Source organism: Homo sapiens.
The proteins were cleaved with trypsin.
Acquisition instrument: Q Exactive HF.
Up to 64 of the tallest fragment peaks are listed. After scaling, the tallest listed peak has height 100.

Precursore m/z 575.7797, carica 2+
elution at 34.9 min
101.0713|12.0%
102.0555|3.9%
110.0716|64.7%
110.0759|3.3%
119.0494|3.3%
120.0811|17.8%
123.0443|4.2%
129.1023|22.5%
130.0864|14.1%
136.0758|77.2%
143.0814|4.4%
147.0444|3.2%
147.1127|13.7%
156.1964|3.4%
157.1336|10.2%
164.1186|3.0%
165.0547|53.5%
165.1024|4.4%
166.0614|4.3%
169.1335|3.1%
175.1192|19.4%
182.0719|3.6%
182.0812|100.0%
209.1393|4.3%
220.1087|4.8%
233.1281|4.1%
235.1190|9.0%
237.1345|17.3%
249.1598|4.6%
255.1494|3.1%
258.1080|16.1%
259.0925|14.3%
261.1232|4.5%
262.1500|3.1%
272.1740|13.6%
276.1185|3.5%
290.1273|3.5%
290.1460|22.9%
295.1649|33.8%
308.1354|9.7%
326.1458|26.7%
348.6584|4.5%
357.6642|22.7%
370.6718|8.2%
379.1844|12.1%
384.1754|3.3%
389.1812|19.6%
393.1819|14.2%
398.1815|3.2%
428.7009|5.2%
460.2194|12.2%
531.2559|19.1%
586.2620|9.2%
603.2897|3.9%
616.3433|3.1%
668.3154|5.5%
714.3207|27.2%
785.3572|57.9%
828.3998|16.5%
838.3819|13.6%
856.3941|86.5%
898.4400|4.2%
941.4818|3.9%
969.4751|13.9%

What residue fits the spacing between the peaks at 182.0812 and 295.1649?
For a gap of 113.0837, the match is leucine or isoleucine (L/I), with residue mass 113.0841.

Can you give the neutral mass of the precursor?
Mass (neutral) 1149.545 Da, computed as (m/z − 1.00728) × 2.

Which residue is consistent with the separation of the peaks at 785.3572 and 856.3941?
A gap of 71.0369 fits alanine (A), residue mass 71.0371.

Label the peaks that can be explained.
  182.0812 y1
  295.1649 y2
  326.1458 b3
  586.2620 b5
  714.3207 b6
  357.6642 b6++
  785.3572 b7
  393.1819 b7++
  856.3941 b8
  428.7009 b8++
  969.4751 b9
  308.1354 b3-H2O
  348.6584 b6-H2O++
  384.1754 b7-H2O++
  838.3819 b8-H2O
  828.3998 a8
  941.4818 a9
  143.0814 int(AA)
  233.1281 int(PY-CO)
  235.1190 int(HP)
  261.1232 int(PY)
  389.1812 int(PYQ)
  398.1815 int(HPY)
  460.2194 int(PYQA)
  531.2559 int(PYQAA)
  101.0713 immonium Q
  110.0716 immonium H
  136.0758 immonium Y

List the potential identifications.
{"TSHPYQAALY": "secure"}

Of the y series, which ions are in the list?
y1 and y2.

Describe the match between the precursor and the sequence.
Calculated m/z 575.7800 implies an error of -0.5 ppm.

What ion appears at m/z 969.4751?
The peak at m/z 969.4751 comes from b9, that is, the first 9 residues (TSHPYQAAL), charge 1+.